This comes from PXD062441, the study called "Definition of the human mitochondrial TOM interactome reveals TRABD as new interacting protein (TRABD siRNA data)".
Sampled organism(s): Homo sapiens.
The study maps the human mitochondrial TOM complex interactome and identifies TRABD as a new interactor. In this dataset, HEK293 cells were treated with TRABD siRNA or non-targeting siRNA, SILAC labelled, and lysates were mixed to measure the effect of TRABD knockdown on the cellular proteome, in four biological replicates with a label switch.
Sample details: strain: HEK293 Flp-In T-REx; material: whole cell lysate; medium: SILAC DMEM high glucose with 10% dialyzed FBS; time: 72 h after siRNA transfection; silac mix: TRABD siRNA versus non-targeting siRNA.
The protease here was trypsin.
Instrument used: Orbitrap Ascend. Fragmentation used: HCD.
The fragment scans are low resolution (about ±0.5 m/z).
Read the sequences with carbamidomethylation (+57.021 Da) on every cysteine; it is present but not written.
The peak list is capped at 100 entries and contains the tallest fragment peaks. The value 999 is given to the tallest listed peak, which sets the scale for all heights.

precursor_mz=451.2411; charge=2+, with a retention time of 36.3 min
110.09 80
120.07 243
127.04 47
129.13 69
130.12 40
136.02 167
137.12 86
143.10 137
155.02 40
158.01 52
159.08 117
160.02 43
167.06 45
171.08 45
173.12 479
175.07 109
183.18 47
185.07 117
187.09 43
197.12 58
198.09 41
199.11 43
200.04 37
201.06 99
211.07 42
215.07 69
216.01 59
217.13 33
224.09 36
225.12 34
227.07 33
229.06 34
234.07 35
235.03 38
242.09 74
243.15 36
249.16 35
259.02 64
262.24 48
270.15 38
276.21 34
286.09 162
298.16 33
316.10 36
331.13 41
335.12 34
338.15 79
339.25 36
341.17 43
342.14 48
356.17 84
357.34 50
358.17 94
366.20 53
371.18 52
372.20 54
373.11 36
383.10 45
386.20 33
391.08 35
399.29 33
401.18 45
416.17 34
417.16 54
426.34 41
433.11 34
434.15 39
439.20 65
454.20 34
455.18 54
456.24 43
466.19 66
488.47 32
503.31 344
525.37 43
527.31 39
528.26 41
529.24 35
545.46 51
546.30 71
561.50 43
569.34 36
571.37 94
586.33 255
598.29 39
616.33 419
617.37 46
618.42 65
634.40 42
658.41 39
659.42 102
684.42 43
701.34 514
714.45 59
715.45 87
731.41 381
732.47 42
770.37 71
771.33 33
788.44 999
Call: IGDLFNGR[Label:13C(6)15N(4)] (confident)
Molecular formula: C33[13C]6H62N8[15N]4O12
Monoisotopic mass: 900.4693 Da
Bond coverage: 7 of 7
Neutral mass: 900.468 Da
Peak assignments: y1 +R[Label:13C(6)15N(4)] = 185.07; y2 +G = 242.09; y3 +N = 356.17; y4 +F = 503.31; y5 +L = 616.33; y6 +D = 731.41; y7 +G = 788.44; b2 +IG = 171.08; b3 +D = 286.09; b4 +L = 399.29; b5 +F = 546.30; y1-H2O = 167.06; y2-H2O = 224.09; y3-H2O = 338.15; y7-H2O = 770.37; b5-H2O = 528.26; a2 = 143.10; immonium F = 120.07; y5+i = 617.37; y6+i = 732.47